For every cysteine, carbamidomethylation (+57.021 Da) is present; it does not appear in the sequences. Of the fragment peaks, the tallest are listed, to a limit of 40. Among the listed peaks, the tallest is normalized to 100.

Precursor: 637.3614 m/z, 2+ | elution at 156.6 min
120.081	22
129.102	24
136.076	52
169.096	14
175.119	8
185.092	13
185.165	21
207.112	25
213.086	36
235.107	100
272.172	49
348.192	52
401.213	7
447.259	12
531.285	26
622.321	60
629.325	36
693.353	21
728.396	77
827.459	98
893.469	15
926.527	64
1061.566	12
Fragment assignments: y1 at 175.12, y2 at 272.17, y3 at 401.21, y5 at 629.33, y6 at 728.40, y7 at 827.46, y8 at 926.53, b2 at 235.11, b3 at 348.19, b4 at 447.26, a2 at 207.11, immonium Y at 136.08
Likeliest peptide: YAIVVVIDEPR
Confidence: high, 99%
Modified residues: none; Theoretical neutral mass: 1272.7078 Da; Error: +0.4 ppm; Cleavages seen: 8 of 10; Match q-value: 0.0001; Source protein: Peptidoglycan D,D-transpeptidase FtsI (ftsI, Q88N82); Location: 517-527; Organism: Pseudomonas putida; Measured neutral mass: 1272.708 Da; Residues the ladder does not order: Y1-A2, I7-D8

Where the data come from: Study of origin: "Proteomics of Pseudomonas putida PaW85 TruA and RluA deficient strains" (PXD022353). The origin of the sample is Pseudomonas putida KT2440. The sample: strain: PaW85 (KT2440 isogenic); material: whole cells; genotype: truA deletion; medium: M9 glucose + casamino acids; time: mid-log phase. Proteins were cut into peptides with trypsin. Mass spectrometer: LTQ Orbitrap XL.